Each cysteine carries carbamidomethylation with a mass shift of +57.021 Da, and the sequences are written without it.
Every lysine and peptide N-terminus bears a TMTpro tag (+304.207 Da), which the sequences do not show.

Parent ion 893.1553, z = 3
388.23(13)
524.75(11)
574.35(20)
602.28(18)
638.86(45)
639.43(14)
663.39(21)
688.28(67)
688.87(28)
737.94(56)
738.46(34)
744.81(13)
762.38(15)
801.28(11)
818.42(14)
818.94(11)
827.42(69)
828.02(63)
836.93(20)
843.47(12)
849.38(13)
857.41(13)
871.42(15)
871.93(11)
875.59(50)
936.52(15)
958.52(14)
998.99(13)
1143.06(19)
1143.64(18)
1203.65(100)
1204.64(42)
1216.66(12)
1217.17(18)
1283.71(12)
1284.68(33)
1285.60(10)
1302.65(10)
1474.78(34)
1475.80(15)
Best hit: APEFGLEVEVVPAVSSVAQAFAR (prob. 0.90)
Calculated monoisotopic mass: 2676.4448 Da
Precursor mass error: -0.3 ppm
Matched intensity: 43%
Bonds covered: 9 of 22
Organism: Streptomyces formicae
Peak annotations:
524.75 → b7++
602.28 → b3+ or y12++
638.86 → b9++
663.39 → y6+
737.94 → b11++
762.38 → y7+
849.38 → y8+
936.52 → y9+
958.52 → b16++
998.99 → b17-H2O++
1203.65 → y12+
1204.64 → y12+ 13C
1216.66 → b21++
1302.65 → y13+
1474.78 → b11+
1475.80 → b11+ 13C

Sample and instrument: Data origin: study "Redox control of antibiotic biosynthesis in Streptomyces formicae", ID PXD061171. The biological material was derived from Streptomyces formicae. Recorded for this sample: material: whole-cell biomass; medium: SFM agar; time: 5 days growth. Proteins were subjected to digestion with trypsin. The instrument was Orbitrap Eclipse, and the fragmentation method was CID. Fragment m/z values are accurate only to about 0.5.